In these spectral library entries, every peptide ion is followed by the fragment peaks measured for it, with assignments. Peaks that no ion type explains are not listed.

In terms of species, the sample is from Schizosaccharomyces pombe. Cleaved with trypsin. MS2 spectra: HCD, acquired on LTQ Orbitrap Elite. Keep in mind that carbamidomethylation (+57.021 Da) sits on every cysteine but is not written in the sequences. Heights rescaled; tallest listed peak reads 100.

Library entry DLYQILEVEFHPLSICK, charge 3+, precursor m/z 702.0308
[136.076, 79] = imm(Y)
[147.113, 7] = y1
[199.180, 5] = IL-CO internal
[201.123, 82] = a2
[214.155, 9] = QI-CO internal
[227.176, 7] = IL internal
[229.118, 46] = b2
[242.150, 5] = QI internal
[243.135, 9] = LE internal
[292.129, 57] = YQ internal
[307.143, 12] = y2
[342.203, 4] = LEV internal
[392.181, 22] = b3
[405.211, 12] = LYQ internal
[471.244, 5] = LEVE internal
[507.258, 7] = y4
[520.242, 23] = b4
[556.779, 4] = y9-H2O++
[565.787, 5] = y9++
[615.319, 25] = y10++
[633.327, 13] = b5
[670.833, 10] = y11-H2O++
[679.839, 31] = y11++
[717.396, 46] = y6
[727.371, 4] = y12-H2O++
[736.384, 100] = y12++
[746.408, 4] = b6
[792.925, 96] = y13++
[847.946, 11] = y14-H2O++
[848.449, 33] = y14-NH3++
[854.456, 18] = y7
[856.955, 38] = y14++
[938.485, 34] = y15++
[938.988, 47] = y15++ isotope
[1001.520, 15] = y8
[1130.568, 12] = y9
[1131.572, 12] = y9 isotope
[1229.638, 9] = y10
[1358.664, 12] = y11
[1471.766, 10] = y12
Assignment confidence: 0.99

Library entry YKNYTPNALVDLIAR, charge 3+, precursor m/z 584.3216
[136.076, 13] = imm(Y)
[175.118, 4] = y1
[185.165, 5] = LV-CO internal
[212.103, 8] = PN internal
[213.158, 3] = LV internal
[215.101, 2] = VD internal
[246.156, 8] = y2
[278.112, 3] = NY internal
[283.140, 9] = PNA internal
[292.164, 3] = b2
[328.184, 3] = LVD internal
[343.712, 5] = y6++
[359.240, 16] = y3
[379.159, 3] = NYT internal
[396.225, 4] = PNAL internal
[400.254, 4] = y7++
[441.211, 9] = b7++
[467.725, 6] = b8-H2O++
[468.217, 8] = b8-NH3++
[472.324, 22] = y4
[476.730, 25] = b8++
[495.290, 2] = PNALV internal
[507.258, 5] = KNYT internal
[524.265, 4] = b9-H2O++
[524.762, 5] = b9-NH3++
[533.269, 5] = b9++
[541.323, 13] = y10++
[569.271, 2] = b4
[578.642, 3] = parent-NH3+++
[587.351, 87] = y5
[591.847, 3] = y11++
[652.309, 5] = b5-H2O
[653.300, 3] = b5-NH3
[670.318, 14] = b5
[686.419, 100] = y6
[794.450, 3] = y14++
[799.503, 27] = y7
[870.541, 11] = y8
[881.418, 7] = b7
[934.431, 4] = b8-H2O
[935.430, 6] = b8-NH3
[952.451, 35] = b8
[984.593, 5] = y9
[1048.498, 5] = b9-NH3
[1065.532, 15] = b9
[1081.618, 5] = y10
[1279.646, 3] = b11
[1392.694, 2] = b12
Assignment confidence: 0.99

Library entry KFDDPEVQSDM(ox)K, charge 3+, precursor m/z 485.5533
[129.102, 10] = y1-H2O
[227.103, 7] = PE internal
[294.147, 13] = y2
[302.144, 4] = b5++
[303.632, 12] = y5-H2O++
[304.125, 4] = y5-NH3++
[312.639, 6] = y5++
[362.172, 6] = y6++
[366.664, 6] = b6++
[391.197, 3] = b3
[409.175, 3] = y3
[488.217, 7] = b4-H2O
[496.207, 37] = y4
[506.223, 51] = b4
[560.270, 4] = y5-CH4SO
[603.278, 17] = b5
[606.258, 13] = y5-H2O
[607.242, 23] = y5-NH3
[624.263, 34] = y5
[659.340, 5] = y6-CH4SO
[723.335, 13] = y6
[732.319, 100] = b6
[813.385, 6] = b7-H2O
[831.389, 17] = b7
Assignment confidence: 0.99